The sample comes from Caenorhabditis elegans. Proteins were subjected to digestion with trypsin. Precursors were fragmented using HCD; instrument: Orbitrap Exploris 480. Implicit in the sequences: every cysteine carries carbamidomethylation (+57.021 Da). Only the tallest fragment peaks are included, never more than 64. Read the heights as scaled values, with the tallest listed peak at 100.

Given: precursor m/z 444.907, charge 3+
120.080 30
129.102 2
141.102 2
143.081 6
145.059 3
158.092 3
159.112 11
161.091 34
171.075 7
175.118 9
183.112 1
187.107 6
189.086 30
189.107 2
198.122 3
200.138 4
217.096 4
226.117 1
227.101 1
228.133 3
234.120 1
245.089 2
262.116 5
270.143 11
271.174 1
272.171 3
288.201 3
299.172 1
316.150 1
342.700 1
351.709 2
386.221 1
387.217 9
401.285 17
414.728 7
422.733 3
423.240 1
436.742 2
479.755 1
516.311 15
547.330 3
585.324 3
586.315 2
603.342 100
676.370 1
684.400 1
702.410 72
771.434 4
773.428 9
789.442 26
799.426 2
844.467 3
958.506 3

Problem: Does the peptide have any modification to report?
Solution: No modifications to list.

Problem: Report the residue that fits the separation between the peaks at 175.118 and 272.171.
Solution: Subtraction gives 97.053, which matches the residue mass of proline (P) (97.053).

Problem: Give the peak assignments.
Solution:
y1 175.118
y2 272.171
y4 547.330
y5 676.370
y6 773.428
y6 2+ 387.217
y7 844.467
y7 2+ 422.733
y8 958.506
y8 2+ 479.755
b2 262.116
y1-NH3 158.092
b2-NH3 245.089
a2 234.120
imm. F 120.080

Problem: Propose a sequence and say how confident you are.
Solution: FNINAPEFKPR
Reliability: 0.99
Next best: nothing close